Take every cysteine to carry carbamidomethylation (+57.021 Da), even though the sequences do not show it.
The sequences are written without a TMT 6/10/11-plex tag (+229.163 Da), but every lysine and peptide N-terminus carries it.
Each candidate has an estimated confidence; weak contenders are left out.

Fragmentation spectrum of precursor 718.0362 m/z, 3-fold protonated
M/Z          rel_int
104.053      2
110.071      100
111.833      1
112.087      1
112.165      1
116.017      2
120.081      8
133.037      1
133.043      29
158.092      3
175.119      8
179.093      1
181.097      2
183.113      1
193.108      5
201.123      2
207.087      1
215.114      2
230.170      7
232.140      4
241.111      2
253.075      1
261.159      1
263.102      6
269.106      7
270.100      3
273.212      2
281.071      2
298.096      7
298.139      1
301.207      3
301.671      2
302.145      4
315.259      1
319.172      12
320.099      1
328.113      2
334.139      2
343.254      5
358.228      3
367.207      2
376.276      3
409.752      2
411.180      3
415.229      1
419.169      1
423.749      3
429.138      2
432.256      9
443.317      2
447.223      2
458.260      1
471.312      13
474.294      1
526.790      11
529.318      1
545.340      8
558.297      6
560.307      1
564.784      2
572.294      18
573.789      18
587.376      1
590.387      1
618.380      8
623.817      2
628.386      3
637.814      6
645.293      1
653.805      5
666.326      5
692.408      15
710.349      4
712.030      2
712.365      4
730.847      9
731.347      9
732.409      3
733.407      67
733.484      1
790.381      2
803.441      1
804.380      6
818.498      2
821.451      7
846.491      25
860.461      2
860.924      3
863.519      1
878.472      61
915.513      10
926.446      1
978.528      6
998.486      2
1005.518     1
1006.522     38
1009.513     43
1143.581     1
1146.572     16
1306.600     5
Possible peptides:
#1 AGLFDICHMGEFLISGR, probability 99%
PTMs: only the fixed ones; Share of listed intensity explained: 88%; Backbone bonds with an ion: 16 of 16; Species: Oceanidesulfovibrio marinus; Neutral mass: 2151.087 Da
Labelled peaks:
  104.053 imm M
  110.071 imm H
  112.087 imm R-17
  120.081 imm F
  133.043 imm C(cam)
  158.092 y1-17
  175.119 y1
  183.113 IS-18 internal
  201.123 IS internal
  215.114 y2-17
  230.170 tag ion
  232.140 y2
  241.111 HM-28 internal
  261.159 LF internal
  263.102 FD internal
  269.106 HM internal
  270.100 CH-28 internal
  273.212 a1
  298.096 CH internal
  301.207 b1
  302.145 y3-17
  319.172 y3
  334.139 GEF internal
  358.228 b2
  411.180 ICH internal
  415.229 y4-17
  429.138 CHM internal
  432.256 y4
  443.317 a3
  447.223 GEFL internal
  471.312 b3
  545.340 y5
  564.784 y10-18^2
  572.294 b8^2
  573.789 y10^2
  590.387 a4
  618.380 b4
  637.814 b9^2
  645.293 y11-17^2
  653.805 y11^2
  666.326 b10^2
  692.408 y6
  710.349 y12^2
  712.030 precursor-18^3
  712.365 precursor-18^3+i
  730.847 b11^2
  731.347 b11^2+i
  733.407 b5
  803.441 y7-18
  804.380 b12^2
  818.498 a6
  821.451 y7
  846.491 b6
  860.461 y8-18
  860.924 b13^2
  878.472 y8
  926.446 y16^2
  978.528 a7
  1006.522 b7
  1009.513 y9
  1143.581 b8
  1146.572 y10
  1306.600 y11

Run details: The origin of the sample is Oceanidesulfovibrio marinus. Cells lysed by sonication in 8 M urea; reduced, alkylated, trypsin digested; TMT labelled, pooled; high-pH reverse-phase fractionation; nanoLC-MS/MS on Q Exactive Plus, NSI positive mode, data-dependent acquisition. Conditions of this sample: run type: fraction series; strain: CS1; material: cells. Digestion was done with trypsin. Peptides were fragmented with HCD and the spectra were recorded on Q Exactive Plus.